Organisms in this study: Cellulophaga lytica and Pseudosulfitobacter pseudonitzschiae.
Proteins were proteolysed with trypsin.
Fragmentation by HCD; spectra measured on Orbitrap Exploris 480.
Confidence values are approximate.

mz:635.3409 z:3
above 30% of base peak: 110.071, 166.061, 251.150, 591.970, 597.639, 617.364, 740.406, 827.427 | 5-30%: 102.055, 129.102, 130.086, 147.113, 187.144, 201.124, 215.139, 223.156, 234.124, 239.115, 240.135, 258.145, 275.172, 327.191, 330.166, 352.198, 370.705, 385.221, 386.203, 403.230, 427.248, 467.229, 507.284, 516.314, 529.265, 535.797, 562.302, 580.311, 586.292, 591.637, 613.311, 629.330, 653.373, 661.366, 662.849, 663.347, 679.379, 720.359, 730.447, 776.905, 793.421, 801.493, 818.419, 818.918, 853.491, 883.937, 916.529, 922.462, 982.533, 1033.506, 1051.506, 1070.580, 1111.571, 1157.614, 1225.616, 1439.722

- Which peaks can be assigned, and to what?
  251.150 is b2 | 110.071 is immonium H | 740.406 is y6 | 827.427 is y14^2+ | 597.639 is y15^3+ | 629.330 is precursor-H2O^3+ | 129.102 is y1-H2O | 853.491 is y7 | 187.144 is int. TI-CO | 516.314 is y4 | 102.055 is immonium E | 403.230 is y3 | 653.373 is y5 | 330.166 is int. TID | 147.113 is y1 | 982.533 is y8 | 223.156 is a2 | 1225.616 is y10 | 720.359 is y12^2+ | 580.311 is b5 | 352.198 is b3 | 776.905 is y13^2+ | 818.918 is y14-NH3^2+ | 386.203 is y3-NH3 | 1111.571 is y9 | 239.115 is int. HT | 370.705 is y6^2+ | 663.347 is y11^2+ 13C | 1051.506 is b9 | 662.849 is y11^2+ | 679.379 is b6 | 613.311 is y10^2+ | 922.462 is b8 | 258.145 is y2-NH3 | 275.172 is y2 | 661.366 is b6-H2O | 215.139 is int. TI | 385.221 is y3-H2O | 1439.722 is y12 | 327.191 is y5^2+ | 130.086 is y1-NH3 | 793.421 is b7 | 427.248 is y7^2+ | 562.302 is b5-H2O | 818.419 is y14-H2O^2+ | 467.229 is int. HTID | 201.124 is int. LS

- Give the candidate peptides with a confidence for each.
  LHTIDVNEELSHIQQK, 90%